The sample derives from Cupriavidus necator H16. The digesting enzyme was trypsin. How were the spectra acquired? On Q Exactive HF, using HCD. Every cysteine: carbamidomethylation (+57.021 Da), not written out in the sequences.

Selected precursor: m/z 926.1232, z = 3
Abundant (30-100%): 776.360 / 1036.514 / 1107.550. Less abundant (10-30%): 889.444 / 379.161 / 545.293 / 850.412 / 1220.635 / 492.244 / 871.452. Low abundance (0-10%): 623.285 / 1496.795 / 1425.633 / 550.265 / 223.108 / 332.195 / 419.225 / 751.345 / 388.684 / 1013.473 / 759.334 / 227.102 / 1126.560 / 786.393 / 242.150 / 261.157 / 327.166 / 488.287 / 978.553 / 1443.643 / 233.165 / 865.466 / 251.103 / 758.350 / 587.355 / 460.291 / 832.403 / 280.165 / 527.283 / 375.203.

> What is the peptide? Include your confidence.
1. SYQLMQVYLDDSLLAFIPEMSANK (high, 99%)

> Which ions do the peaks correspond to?
223.108,a2+
227.102,internal PE
242.150,internal QL
251.103,b2+
261.157,y2+
332.195,y3+
379.161,b3+
388.684,y7++
419.225,y4+
492.244,b4+
550.265,y5+
623.285,b5+
751.345,b6+
758.350,y7-H2O+
759.334,y7-NH3+
776.360,y7+
832.403,b7-H2O+
850.412,b7+
889.444,y8+
1013.473,b8+
1036.514,y9+
1107.550,y10+
1126.560,b9+
1220.635,y11+
1425.633,b12-H2O+
1443.643,b12+

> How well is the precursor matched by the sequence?
m/z calculated: 926.1239. Resulting error: -0.8 ppm.

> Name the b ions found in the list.
b2, b3, b4, b5, b6, b7, b8, b9 and b12.

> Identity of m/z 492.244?
The signal at m/z 492.244 corresponds to b4+, namely the first 4 residues (SYQL), charge 1+.